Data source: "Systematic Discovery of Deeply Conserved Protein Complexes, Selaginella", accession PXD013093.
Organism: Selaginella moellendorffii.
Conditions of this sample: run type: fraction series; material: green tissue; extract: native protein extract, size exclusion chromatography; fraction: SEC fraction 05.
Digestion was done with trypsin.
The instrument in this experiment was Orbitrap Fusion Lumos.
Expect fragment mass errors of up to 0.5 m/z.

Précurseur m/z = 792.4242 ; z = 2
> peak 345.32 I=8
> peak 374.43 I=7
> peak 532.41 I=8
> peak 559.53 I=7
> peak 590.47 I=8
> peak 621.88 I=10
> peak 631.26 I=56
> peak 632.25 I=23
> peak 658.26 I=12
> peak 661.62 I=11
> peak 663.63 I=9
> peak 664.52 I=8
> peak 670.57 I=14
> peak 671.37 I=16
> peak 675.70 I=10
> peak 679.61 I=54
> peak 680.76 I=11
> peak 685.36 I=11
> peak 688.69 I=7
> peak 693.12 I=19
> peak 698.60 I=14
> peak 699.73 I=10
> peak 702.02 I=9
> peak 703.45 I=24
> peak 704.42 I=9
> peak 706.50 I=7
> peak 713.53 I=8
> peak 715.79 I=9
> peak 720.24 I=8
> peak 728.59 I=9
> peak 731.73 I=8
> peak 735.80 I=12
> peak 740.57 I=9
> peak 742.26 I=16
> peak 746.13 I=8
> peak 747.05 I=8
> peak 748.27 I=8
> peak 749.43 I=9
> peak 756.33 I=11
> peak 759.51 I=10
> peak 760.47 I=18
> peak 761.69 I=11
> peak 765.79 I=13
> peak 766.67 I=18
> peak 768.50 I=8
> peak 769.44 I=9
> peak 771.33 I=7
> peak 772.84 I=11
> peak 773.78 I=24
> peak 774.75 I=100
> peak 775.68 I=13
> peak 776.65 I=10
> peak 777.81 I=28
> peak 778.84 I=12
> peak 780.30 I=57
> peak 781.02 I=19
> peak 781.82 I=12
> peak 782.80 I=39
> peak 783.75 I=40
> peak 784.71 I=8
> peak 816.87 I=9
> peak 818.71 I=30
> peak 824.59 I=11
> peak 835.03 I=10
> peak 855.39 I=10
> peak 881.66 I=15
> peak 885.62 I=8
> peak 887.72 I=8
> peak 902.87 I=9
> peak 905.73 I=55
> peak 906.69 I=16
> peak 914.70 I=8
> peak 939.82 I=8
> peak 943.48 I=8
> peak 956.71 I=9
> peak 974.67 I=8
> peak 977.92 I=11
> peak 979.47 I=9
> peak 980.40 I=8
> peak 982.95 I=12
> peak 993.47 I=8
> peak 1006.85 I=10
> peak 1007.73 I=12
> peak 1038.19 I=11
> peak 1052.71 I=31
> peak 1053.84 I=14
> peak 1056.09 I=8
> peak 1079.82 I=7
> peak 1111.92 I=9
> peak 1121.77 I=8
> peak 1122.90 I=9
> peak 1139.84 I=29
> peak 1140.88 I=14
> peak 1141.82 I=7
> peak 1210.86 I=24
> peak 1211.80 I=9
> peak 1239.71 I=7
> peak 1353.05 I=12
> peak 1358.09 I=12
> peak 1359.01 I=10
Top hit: LLFASFSDGSTLLGR (0.99)
PTMs: none; Molecular formula: C72H114N18O22; Calculated mass: 1582.8355 Da; Matched intensity: 30%; Cleavages seen: 9 of 14
Assigned peaks: 345.32 (y3), 374.43 (b3), 532.41 (b5), 559.53 (y5), 661.62 (b6-H2O), 679.61 (b6), 680.76 (b6 isotope), 766.67 (b7), 783.75 (parent-H2O^2+), 818.71 (y8), 881.66 (b8), 887.72 (y9-H2O), 905.73 (y9), 906.69 (y9 isotope), 1007.73 (b10-H2O), 1052.71 (y10), 1053.84 (y10 isotope), 1121.77 (y11-H2O), 1139.84 (y11), 1140.88 (y11 isotope), 1210.86 (y12), 1211.80 (y12 isotope), 1239.71 (b12), 1353.05 (b13)